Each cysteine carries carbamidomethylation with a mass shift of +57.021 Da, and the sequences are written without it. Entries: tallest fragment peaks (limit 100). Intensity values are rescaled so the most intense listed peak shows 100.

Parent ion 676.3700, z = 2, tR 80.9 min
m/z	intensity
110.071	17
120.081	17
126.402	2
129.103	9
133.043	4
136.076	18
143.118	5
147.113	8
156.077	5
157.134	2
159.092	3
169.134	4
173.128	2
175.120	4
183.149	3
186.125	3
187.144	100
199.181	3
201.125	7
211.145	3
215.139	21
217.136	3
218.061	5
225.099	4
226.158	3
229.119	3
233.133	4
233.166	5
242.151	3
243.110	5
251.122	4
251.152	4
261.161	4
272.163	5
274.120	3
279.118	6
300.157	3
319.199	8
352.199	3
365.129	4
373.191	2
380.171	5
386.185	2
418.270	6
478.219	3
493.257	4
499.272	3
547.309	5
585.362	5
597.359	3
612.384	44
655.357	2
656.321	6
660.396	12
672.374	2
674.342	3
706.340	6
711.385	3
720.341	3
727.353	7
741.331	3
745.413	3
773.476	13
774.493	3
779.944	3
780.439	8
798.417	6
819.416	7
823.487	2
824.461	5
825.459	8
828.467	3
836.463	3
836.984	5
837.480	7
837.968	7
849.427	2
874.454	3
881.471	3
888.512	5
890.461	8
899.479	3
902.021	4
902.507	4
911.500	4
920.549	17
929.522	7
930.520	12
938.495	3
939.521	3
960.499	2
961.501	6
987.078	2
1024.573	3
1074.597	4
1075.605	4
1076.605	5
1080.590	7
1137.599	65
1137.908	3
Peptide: TIGCFLLEVATK 99%
Theoretical neutral mass: 1350.7217 Da
Bonds covered: 9 of 11
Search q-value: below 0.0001
Species: Mus musculus
Matched peaks:
- a2, 187.144
- y10, 1137.599
- b2, 215.139
- imm F, 120.081
- y8, 920.549
- y7, 773.476
- y6, 660.396
- y1-H2O, 129.103
- y3, 319.199
- y1, 147.113
- y9, 1080.590
- int. EV-CO, 201.125
- y4, 418.270
- int. FL-CO, 233.166
- y5, 547.309
- b3, 272.163
- int. GC, 218.061
- imm C(cam), 133.043
- int. FL, 261.161
- int. GCF, 365.129
- int. EVA, 300.157
- int. EV, 229.119
- b6-H2O, 674.342

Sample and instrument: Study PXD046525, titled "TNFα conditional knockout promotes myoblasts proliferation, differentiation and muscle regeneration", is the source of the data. The sample was taken from Mus musculus. Recorded for this sample: material: primary myoblasts; genotype: floxed control (Tnf flox); time: 2 days differentiation; extract: cytoplasmic protein fraction. The protease used was trypsin. Spectra were recorded on Orbitrap Exploris 480 using HCD fragmentation.